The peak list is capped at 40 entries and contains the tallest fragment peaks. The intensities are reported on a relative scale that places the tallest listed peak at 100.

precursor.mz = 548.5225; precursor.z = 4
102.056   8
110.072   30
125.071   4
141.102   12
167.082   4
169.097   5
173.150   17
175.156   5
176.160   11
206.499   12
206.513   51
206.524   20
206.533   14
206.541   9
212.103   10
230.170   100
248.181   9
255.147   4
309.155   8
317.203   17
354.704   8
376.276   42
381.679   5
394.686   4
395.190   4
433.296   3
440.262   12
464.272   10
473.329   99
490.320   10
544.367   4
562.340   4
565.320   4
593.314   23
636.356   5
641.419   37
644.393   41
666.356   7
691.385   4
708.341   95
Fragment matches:
mz,ion
102.056,imm E
110.072,imm H
230.170,intact tag
309.155,int PPN
317.203,b1
376.276,y1
464.272,b2
490.320,y2
565.320,a3
593.314,b3
644.393,y4
708.341,b4
Suggested sequence: [TMT6plex]-SFEDPPNHARS[Phospho]PGNK[TMT6plex]
Confidence: near certain, 99%
Mass error: -0.7 ppm
Matched intensity: 51%
Bonds covered: 7 of 14
From protein: DNA (cytosine-5)-methyltransferase 1 (DNMT1, P26358)
Location: 1095-1109
Species: Homo sapiens
Measured neutral mass: 2190.061 Da
Residues whose order the peaks leave open: P5-S11, P12-G13

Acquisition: Material from Homo sapiens was analysed. Sample conditions: strain: MCF-7; material: cells; mixed conditions: estrogen; estrogen plus rapamycin. The instrument in this experiment was Q Exactive.